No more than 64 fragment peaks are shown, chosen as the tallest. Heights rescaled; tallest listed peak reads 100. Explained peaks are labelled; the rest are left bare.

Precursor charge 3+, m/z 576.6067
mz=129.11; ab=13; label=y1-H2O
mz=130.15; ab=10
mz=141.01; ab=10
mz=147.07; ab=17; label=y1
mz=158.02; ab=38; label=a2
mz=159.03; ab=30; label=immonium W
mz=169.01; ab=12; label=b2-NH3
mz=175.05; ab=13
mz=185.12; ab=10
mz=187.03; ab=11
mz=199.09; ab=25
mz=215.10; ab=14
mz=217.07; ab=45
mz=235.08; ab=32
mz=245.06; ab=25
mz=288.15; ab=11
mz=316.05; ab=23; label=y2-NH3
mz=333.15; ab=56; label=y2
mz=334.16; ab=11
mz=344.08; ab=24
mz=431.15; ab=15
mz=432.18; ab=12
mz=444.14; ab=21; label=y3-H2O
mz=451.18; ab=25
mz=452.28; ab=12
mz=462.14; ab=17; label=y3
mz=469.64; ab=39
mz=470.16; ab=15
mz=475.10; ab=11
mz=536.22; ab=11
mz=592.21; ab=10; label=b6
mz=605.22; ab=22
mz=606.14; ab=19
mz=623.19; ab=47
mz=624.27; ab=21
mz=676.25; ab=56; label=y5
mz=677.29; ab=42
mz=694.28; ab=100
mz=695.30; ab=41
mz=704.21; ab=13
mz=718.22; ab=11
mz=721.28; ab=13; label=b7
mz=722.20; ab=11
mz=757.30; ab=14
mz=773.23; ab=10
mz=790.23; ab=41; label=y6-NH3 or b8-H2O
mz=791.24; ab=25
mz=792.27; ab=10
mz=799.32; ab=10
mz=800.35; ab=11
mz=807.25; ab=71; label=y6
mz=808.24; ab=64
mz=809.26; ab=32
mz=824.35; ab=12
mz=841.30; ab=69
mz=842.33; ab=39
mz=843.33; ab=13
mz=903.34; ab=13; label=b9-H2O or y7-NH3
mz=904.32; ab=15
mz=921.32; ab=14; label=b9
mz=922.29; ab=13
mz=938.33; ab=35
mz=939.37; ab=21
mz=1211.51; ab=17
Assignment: NAPHTAESLMVDEWK
ID confidence: 99%
Theoretical neutral mass: 1726.7985 Da
Explained intensity: 28%
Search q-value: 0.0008
Source protein: Glycine dehydrogenase (decarboxylating) (gcvP, Q10UY1)
Species: Trichodesmium erythraeum
Stretches of unproven order: N1-A6, S8-L9, V11-D12

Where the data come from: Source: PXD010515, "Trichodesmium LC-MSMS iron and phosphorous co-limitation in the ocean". The sample derives from Trichodesmium erythraeum IMS101. The protease here was trypsin. Data acquired on Orbitrap Fusion. Fragment masses are of low resolution, good to about 0.5 m/z.